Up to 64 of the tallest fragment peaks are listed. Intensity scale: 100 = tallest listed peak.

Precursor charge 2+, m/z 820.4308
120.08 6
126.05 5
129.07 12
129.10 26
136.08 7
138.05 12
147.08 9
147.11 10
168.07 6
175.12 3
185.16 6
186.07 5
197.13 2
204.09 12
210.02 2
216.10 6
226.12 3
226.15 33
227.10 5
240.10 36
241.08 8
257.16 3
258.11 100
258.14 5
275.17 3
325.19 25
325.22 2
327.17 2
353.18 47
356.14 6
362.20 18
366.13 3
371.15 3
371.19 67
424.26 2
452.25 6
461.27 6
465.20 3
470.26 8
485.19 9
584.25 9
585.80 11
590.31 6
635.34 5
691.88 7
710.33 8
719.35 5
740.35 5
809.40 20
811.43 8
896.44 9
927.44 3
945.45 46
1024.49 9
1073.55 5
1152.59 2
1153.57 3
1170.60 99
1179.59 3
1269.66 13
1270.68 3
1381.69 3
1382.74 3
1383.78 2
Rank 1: EQIVPKPEEEVSQK
Confidence: 0.99
Modified residues: none; Formula: C71H118N18O26; Calculated mass: 1638.8465 Da; Precursor mass error: +0.4 ppm; Share of listed intensity explained: 78%; Cleavages seen: 11 of 13; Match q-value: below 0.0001; Taxon: Danio rerio; Neutral mass: 1638.847 Da; Stretches of unproven order: E1-Q2, P7-E8
Explained peaks:
- b2, 258.11
- y10, 1170.60
- b3, 371.19
- b3-18, 353.18
- y8, 945.45
- b2-18, 240.10
- internal PK, 226.15
- y1-18, 129.10
- y3, 362.20
- y11, 1269.66
- y10(2+), 585.80
- y1, 147.11
- internal PEEEV, 584.25
- internal PEEE, 485.19
- internal PKPEEE, 710.33
- b4, 470.26
- b2-17, 241.08
- precursor-18(2+), 811.43
- y12(2+), 691.88
- y4, 461.27
- b4-18, 452.25
- y5, 590.31
- internal PEE, 356.14
- internal SQ, 216.10
- y6, 719.35
- y2-17, 258.14
- y11(2+), 635.34
- internal PE, 227.10
- y9, 1073.55
- y2, 275.17
- y10-17, 1153.57
- b10, 1179.59
- y12, 1382.74
- y2-18, 257.16
- y8-18, 927.44
- y10-18, 1152.59
- internal VP, 197.13
- internal VPK, 325.22

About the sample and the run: The sample was sourced from Danio rerio. The sample: material: whole larvae; time: 6 days post fertilization. Cleavage enzyme: trypsin. Instrument for these spectra: Q Exactive.